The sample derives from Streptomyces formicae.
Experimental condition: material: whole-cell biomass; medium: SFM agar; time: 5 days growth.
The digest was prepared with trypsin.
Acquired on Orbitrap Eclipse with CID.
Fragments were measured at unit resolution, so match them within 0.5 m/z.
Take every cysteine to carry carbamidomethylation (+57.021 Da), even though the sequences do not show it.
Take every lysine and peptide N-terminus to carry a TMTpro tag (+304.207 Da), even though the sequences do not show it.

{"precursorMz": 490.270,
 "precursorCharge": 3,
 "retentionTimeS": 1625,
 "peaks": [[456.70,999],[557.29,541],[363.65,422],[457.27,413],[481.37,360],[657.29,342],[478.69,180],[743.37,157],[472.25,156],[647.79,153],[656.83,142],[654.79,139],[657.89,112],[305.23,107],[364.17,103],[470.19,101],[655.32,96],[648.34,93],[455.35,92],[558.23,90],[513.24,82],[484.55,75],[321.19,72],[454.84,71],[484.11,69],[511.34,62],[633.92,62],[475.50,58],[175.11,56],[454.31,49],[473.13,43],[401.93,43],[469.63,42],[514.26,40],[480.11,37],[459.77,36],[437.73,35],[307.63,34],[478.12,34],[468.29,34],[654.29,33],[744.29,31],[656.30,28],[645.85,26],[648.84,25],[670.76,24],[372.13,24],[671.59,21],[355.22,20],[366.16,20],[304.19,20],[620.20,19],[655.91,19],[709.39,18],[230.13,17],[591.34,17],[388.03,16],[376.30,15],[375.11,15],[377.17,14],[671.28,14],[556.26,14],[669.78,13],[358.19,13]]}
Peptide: HDGEGRPAGIR
Probability correct: 0.99
PTMs: only the fixed ones | Formula: C55[13C]7H102N20[15N]2O19 | Theoretical neutral mass: 1467.7867 Da | Share of listed intensity explained: 46% | Backbone bonds with an ion: 4 of 10 | Organism: Streptomyces formicae
Peaks accounted for: y1 175.11, y9^3 305.23, y7^2 363.65, y9^2 456.70, b6-NH3^2 or b6-H2O^2 470.19, b6^2 478.69, y5 513.24, b2 557.29, b2 isotope 558.23, b10^2 647.79, b4 743.37, b4 isotope 744.29